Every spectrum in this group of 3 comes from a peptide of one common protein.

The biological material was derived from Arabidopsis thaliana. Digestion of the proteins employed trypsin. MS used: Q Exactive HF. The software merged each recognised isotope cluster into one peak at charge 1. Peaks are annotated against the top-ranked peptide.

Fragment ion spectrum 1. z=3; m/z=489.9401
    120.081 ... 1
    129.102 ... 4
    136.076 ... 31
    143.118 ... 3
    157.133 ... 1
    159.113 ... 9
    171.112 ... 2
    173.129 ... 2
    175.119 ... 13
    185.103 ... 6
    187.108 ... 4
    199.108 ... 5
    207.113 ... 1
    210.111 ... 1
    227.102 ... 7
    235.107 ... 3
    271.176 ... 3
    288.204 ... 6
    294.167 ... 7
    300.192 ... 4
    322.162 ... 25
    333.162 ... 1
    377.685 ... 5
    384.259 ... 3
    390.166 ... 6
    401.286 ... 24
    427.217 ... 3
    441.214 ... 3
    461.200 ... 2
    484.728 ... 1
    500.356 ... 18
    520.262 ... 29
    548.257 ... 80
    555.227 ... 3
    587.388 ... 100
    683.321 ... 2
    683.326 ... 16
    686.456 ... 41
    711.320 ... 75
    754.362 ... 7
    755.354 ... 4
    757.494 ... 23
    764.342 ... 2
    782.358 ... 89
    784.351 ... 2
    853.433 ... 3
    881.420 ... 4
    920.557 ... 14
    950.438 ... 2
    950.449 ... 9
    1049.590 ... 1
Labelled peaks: y1 +R (175.119); y2 +L (288.204); y3 +L (401.286); y4 +V (500.356); y5 +S (587.388); y6 +V (686.456); y7 +A (757.494); y8 +Y (920.557); y9 +E (1049.590); b1 +(fo)-R (185.103); b2 +H (322.162); b3(2+) +P (210.111); b4 +E (548.257); b5 +Y (711.320); b6 +A (782.358); b7 +V (881.420); b7(2+) (441.214); b8(2+) +S (484.728); y2-NH3 (271.176); y3-NH3 (384.259); b6-H2O (764.342); b8-H2O (950.449); a2 (294.167); a4 (520.262); a5 (683.326); a6 (754.362); a7 (853.433); int. AV-CO (143.118); int. VS-CO (159.113); int. AV (171.112); int. VS (187.108); int. PE-CO (199.108); int. YA-CO (207.113); int. PE (227.102); int. YA (235.107); int. SVL (300.192); int. PEY (390.166); int. PEYA (461.200); imm Y (136.076)
Potential peptides:
  (fo)-RHPEYAVSVLLR (prob. 0.90)

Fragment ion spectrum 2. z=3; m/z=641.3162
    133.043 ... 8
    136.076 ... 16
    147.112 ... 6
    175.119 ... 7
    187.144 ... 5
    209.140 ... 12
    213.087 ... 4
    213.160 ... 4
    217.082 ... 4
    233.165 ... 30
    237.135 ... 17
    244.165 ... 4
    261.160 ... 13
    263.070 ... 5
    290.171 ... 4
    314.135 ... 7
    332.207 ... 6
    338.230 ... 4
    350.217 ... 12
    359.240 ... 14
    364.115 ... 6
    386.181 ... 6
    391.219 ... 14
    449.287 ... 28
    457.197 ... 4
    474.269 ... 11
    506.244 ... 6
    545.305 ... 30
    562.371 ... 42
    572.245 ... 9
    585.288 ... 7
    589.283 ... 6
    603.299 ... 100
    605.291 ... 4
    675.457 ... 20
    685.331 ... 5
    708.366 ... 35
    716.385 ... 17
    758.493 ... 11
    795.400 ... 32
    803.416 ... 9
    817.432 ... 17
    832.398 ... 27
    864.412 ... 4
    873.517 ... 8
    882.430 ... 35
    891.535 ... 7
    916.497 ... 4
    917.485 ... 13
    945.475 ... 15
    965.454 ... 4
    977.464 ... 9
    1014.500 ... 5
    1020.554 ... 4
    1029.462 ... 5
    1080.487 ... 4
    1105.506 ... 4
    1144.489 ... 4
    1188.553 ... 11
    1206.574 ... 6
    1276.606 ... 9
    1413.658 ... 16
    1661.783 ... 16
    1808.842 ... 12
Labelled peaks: y1 +K (147.112); y2 +E(me) (290.171); y3 +T (391.219); y4 +D (506.244); y5 +P (603.299); y6 +L (716.385); y7 +T (817.432); y8 +C(cam) (977.464); y11 +ADI (1276.606); y12 +H (1413.658); y14 +TF (1661.783); y15 +F (1808.842); b2 +LF (261.160); b7 (832.398); b8 +I (945.475); b9 +C(cam) (1105.506); b10 +T (1206.574); y5-H2O (585.288); b10-H2O (1188.553); a2 (233.165); a8 (917.485); int. PD (213.087); int. DT (217.082); int. PDT (314.135); int. TFH (386.181); imm C(cam) (133.043)
Potential peptides:
  LFTFHADIC(cam)TLPDTE(me)K (prob. 0.90)

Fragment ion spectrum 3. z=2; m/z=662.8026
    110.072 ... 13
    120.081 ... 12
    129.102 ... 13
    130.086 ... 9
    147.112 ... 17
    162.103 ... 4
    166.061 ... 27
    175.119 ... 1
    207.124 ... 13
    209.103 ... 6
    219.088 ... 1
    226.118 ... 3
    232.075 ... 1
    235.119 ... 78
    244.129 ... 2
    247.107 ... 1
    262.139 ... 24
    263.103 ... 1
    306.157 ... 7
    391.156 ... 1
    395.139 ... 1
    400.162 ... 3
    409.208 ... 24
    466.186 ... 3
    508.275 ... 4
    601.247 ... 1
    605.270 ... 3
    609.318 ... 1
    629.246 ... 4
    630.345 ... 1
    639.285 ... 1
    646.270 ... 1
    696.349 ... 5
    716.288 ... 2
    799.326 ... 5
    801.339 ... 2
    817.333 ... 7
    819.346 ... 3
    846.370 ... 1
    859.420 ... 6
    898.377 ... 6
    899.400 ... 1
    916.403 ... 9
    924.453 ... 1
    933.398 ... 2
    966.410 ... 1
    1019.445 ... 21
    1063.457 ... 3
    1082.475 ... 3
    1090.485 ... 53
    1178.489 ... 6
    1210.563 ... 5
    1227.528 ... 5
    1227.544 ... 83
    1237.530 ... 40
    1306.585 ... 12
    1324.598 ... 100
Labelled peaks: y1 +K (147.112); y2 +D (262.139); y3 +F (409.208); y4 +V (508.275); y5 +T (609.318); y6 +S (696.349); y7 +Y (859.420); y8 +C(cam) (1019.445); y9 +A (1090.485); y10 +H (1227.544); b2 +PH (235.119); b3 +A (306.157); b4 +C(cam) (466.186); b5 +Y (629.246); b6 +S (716.288); b7 +T (817.333); b8 +V (916.403); b9 +F (1063.457); b10 +D (1178.489); y1-H2O (129.102); y1-NH3 (130.086); y2-H2O (244.129); y10-H2O(2+) (605.270); b7-H2O (799.326); b7-H2O(2+) (400.162); b8-H2O (898.377); a2 (207.124); precursor (1324.598); int. HA (209.103); int. AC(cam) (232.075); int. FD (263.103); int. AC(cam)Y (395.139); imm H (110.072); imm F (120.081)
Potential peptides:
  PHAC(cam)YSTVFDK (prob. 0.99)

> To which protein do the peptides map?
Albumin (ALB, P02769, Bos taurus).

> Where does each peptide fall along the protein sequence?
RHPEYAVSVLLR (360-371), PHACYSTVFDK (389-399), LFTFHADICTLPDTEK (529-544).

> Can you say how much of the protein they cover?
39 of its 607 residues (6%).